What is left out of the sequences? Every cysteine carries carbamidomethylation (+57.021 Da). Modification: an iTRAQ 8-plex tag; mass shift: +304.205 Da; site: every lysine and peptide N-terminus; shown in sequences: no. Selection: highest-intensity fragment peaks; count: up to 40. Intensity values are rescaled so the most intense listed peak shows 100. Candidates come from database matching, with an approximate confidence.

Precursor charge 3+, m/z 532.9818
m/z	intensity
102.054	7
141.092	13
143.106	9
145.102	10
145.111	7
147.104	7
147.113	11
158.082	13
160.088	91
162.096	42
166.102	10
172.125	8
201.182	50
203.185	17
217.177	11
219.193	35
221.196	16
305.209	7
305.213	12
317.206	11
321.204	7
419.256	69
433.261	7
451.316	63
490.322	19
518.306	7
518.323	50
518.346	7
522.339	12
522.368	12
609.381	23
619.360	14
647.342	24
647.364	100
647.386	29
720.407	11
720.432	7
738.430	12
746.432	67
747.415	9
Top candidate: NVEVIESAK [very high, 99%]
Modifications: only the fixed ones; Theoretical neutral mass: 1595.9344 Da; Error: -6.8 ppm; Matched intensity: 45%; Bonds covered: 7 of 8; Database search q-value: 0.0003; From protein: AP-3 complex subunit beta-1 (Ap3b1, Q9Z1T1); Residues: 651-659
Matched peaks: 102.054 immonium E, 305.213 whole tag, 419.256 b1+, 451.316 y1+, 490.322 a2+, 518.323 b2+, 609.381 y3+, 647.364 b3+, 738.430 y4+, 746.432 b4+

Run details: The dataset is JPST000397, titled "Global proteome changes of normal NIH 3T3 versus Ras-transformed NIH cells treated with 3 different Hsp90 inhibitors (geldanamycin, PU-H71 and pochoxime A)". Taxonomy: Mus musculus. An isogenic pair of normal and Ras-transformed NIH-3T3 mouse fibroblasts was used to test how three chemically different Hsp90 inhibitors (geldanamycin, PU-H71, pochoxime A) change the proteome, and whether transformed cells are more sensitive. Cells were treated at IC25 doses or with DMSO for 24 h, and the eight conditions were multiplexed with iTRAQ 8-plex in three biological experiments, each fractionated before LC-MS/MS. Cell pellets after 24 h inhibitor or DMSO treatment; tryptic digestion, iTRAQ 8-plex labelling, peptide fractionation, LC-MS/MS on TripleTOF 5600, quantification with ProteinPilot. The sample: material: cultured fibroblast cells; time: 24 h treatment; medium: DMEM with 10% fetal bovine serum; mixed in run: normal NIH-3T3 and Ras-transformed NIH-3T3 cells treated with vehicle (DMSO), geldanamycin, PU-H71 or pochoxime A. Digest: trypsin. Spectrometer: TripleTOF 5600.